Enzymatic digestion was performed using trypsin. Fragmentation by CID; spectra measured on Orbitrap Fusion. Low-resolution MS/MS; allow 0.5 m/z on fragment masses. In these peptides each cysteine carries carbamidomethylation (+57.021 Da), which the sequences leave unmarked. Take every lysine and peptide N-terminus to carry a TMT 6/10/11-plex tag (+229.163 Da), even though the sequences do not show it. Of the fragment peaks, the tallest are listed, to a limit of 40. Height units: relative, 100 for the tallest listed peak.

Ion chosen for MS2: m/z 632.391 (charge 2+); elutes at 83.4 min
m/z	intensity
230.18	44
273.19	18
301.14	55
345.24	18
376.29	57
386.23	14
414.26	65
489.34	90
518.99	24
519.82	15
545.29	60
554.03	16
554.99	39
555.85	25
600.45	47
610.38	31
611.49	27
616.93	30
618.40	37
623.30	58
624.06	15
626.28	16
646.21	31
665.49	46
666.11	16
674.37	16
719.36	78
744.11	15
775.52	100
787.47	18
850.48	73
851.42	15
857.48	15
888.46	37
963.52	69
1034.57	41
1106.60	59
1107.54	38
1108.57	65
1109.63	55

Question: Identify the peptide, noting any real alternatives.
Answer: ALMTELK - confident

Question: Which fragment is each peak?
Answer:
ion	m/z
b5	775.52
y2	489.34
y4	719.36
y5	850.48
y6	963.52
b2	414.26
b3	545.29
p-H2O^2+	623.30
y1	376.29
b1	301.14
y3	618.40
b6	888.46
b4	646.21
a1	273.19
y5 M+1	851.42
a2	386.23

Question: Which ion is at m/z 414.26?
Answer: The peak at m/z 414.26 belongs to b2, i.e. the first 2 residues (AL), charge 1+.

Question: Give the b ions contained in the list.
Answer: b1, b2, b3, b4, b5 and b6.

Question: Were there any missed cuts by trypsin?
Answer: It has none.